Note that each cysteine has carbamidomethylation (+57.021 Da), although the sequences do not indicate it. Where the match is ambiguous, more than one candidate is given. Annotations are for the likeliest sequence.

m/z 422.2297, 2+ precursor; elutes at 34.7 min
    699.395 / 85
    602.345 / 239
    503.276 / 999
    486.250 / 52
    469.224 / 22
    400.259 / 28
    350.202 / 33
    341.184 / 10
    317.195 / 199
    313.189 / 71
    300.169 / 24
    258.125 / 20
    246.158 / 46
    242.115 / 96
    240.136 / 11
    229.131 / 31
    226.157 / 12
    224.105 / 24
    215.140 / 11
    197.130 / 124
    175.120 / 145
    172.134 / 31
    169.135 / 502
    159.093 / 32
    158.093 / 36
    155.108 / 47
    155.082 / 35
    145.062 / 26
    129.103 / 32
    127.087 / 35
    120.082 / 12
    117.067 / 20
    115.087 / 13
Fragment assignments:
* 175.120 = y1
* 246.158 = y2
* 317.195 = y3
* 503.276 = y4
* 602.345 = y5
* 699.395 = y6
* 350.202 = y6++
* 145.062 = b2
* 242.115 = b3
* 341.184 = b4
* 158.093 = y1-NH3
* 229.131 = y2-NH3
* 300.169 = y3-NH3
* 486.250 = y4-NH3
* 224.105 = b3-H2O
* 117.067 = a2
* 313.189 = a4
* 127.087 = internal GP-CO
* 155.082 = internal GP
* 169.135 = internal PV-CO
* 197.130 = internal PV
* 258.125 = internal WA
* 159.093 = imm. W
Proposed sequence: SGPVWAAR
Confidence: 99%
Formula: C38H58N12O10
Monoisotopic mass: 842.4399 Da
Mass error: +5.9 ppm
Share of listed intensity explained: 93%
Measured neutral mass: 842.445 Da

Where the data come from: The analysed material came from Homo sapiens. The fragments were produced by HCD.